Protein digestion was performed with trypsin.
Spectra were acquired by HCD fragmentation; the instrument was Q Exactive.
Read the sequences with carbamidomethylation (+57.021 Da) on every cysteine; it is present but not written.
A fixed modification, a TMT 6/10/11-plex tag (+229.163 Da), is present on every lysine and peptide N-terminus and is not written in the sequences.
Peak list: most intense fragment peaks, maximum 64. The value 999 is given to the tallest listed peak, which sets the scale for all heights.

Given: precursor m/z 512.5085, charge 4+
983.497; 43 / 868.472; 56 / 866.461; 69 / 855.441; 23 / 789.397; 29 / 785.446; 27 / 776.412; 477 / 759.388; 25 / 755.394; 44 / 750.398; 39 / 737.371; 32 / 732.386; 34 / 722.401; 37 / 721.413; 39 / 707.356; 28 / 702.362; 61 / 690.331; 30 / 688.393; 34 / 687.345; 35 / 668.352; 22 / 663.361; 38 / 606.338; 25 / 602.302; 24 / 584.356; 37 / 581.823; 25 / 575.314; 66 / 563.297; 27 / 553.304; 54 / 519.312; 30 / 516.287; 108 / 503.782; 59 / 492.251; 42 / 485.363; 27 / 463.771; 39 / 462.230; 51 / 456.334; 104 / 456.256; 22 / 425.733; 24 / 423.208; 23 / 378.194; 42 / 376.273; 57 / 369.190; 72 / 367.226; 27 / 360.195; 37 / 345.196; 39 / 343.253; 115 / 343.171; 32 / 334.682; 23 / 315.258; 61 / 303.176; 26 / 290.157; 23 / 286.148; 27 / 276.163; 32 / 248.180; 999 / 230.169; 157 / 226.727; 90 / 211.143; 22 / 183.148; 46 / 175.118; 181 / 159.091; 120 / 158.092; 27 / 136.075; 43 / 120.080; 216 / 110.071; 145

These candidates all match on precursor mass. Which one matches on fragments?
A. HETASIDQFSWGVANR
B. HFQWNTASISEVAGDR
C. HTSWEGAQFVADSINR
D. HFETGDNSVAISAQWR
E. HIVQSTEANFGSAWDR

Choice A (HETASIDQFSWGVANR).

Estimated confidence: 99%
Interpreted peaks: 110.071: Imm-H, 120.080: Imm-F, 158.092: y1-NH3+, 159.091: Imm-W, 175.118: y1+, 230.169: whole tag, 290.157: b3-H2O++, 334.682: b4++, 343.171: y3-NH3+, 360.195: y3+, 367.226: b1+, 369.190: b5-H2O++, 378.194: b5++, 425.733: b6-H2O++, 492.251: b7++, 516.287: y5+, 668.352: b4+, 690.331: y12++, 702.362: y6+, 737.371: b5-H2O+, 755.394: b5+, 789.397: y7+, 868.472: b6+, 983.497: b7+